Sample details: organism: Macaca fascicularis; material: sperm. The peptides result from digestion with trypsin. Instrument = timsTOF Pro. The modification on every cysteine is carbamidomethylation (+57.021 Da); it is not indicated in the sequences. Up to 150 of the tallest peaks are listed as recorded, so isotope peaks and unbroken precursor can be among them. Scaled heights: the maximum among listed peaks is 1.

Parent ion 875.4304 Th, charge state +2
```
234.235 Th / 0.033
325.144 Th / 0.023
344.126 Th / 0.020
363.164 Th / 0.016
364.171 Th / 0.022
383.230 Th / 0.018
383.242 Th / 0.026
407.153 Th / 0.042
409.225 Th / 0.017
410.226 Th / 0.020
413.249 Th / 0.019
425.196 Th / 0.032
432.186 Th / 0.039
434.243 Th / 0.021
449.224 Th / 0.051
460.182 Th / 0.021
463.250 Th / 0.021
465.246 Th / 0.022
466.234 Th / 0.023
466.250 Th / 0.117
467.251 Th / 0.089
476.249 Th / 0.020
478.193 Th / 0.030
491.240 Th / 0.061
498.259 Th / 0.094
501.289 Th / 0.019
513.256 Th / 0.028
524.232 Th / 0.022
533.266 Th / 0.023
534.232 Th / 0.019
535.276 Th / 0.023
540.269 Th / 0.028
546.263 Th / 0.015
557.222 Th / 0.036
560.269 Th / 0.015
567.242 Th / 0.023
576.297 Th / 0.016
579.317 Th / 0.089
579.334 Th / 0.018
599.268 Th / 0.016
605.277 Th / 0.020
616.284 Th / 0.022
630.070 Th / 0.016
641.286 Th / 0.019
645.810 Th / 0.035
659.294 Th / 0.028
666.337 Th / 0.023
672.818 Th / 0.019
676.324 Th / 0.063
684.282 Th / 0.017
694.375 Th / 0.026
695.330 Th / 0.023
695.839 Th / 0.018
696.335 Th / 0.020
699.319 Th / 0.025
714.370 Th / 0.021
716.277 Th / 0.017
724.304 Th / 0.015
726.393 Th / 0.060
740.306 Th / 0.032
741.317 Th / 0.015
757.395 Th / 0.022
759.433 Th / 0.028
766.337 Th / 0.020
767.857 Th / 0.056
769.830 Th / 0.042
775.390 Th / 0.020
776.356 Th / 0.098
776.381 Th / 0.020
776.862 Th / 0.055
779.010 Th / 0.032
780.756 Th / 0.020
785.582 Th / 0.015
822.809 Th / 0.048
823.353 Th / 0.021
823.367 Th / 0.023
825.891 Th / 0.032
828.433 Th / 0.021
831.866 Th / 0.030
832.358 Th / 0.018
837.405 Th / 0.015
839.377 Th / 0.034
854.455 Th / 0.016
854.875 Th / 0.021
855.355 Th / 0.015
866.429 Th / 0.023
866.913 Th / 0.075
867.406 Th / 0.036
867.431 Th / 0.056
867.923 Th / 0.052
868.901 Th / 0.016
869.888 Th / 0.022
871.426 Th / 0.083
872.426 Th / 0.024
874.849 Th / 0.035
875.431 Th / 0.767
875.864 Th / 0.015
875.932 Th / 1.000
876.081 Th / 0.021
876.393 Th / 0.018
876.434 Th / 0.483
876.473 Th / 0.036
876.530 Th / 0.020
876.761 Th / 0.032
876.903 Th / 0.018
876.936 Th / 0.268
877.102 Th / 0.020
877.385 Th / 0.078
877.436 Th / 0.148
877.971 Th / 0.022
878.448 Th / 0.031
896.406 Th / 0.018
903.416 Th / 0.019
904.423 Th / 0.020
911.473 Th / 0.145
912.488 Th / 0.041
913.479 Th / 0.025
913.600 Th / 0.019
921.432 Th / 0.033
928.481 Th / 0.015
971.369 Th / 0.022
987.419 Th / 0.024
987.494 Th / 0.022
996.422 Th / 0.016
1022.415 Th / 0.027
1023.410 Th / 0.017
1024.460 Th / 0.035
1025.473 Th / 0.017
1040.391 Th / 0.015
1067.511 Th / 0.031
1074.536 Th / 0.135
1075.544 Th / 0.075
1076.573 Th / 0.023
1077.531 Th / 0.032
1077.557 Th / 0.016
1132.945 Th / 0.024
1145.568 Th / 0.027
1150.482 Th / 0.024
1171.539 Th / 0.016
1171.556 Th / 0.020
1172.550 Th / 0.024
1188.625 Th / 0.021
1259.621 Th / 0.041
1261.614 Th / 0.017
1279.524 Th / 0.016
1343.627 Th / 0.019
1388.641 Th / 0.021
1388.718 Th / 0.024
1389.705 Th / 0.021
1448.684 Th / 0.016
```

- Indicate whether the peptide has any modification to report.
  No modifications to list.

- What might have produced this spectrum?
  #1 VVYENAYGQFIGPHR 0.99

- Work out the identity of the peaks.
  int YEN 407.153, y3 409.225, y4-17 449.224, a4 463.250, y4 466.250, b4 491.240, y5 579.334, b5 605.277, b6-17 659.294, b6 676.324, y6 726.393, y13-17^2+ 767.857, y13^2+ 776.381, y14^2+ 825.891, b7 839.377, y7 854.455, precursor-18^2+ 866.429, precursor-17^2+ 866.913, precursor^2+ 875.431, precursor^2+ isotope 875.932, precursor^2+ 2nd isotope 876.434, b8 896.406, y8 911.473, b9 1024.460, y9 1074.536, y9 isotope 1075.544, y10 1145.568, b10 1171.556, b10 isotope 1172.550, y11 1259.621, y12 1388.641

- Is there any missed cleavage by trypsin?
  No missed cleavages.

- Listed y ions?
  y3, y4, y5, y6, y7, y8, y9, y10, y11, y12, y13 and y14.

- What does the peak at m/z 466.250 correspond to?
  m/z 466.250 is assigned as y4, that is, the last 4 residues (GPHR), charge 1+.

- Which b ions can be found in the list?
  b4, b5, b6, b7, b8, b9 and b10.